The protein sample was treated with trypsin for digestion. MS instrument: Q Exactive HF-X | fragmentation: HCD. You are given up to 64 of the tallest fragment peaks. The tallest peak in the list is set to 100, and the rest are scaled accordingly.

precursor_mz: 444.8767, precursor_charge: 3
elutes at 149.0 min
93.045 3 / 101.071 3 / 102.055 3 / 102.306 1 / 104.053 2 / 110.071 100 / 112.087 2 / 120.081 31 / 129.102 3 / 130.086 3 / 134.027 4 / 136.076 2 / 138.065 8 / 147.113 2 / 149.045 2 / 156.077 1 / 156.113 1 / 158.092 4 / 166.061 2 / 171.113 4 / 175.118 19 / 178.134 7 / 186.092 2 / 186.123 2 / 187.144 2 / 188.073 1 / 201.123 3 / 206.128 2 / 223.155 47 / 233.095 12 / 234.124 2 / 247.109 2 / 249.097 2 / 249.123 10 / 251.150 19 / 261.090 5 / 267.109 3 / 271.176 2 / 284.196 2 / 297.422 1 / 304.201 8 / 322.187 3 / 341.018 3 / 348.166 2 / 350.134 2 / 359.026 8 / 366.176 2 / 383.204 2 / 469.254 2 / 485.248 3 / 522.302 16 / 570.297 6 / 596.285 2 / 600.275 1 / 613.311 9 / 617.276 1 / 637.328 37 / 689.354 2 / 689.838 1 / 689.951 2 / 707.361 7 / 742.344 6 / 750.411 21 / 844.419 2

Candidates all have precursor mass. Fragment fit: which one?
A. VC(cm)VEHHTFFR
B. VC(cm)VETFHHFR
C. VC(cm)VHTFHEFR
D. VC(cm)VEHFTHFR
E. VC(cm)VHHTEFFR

Answer: A

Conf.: 99%
Identified fragments: imm E (102.055); imm H (110.071); imm R-NH3 (112.087); imm F (120.081); y1-NH3 (158.092); y1 (175.118); a2 (233.095); internal EH-H2O (249.097); internal TF (249.123); b2 (261.090); internal EH (267.109); y2 (322.187); internal VEH-H2O (348.166); internal VEH (366.176); y3 (469.254); y4 (570.297); y9++ (617.276); y5-H2O (689.354); y5 (707.361); y6 (844.419)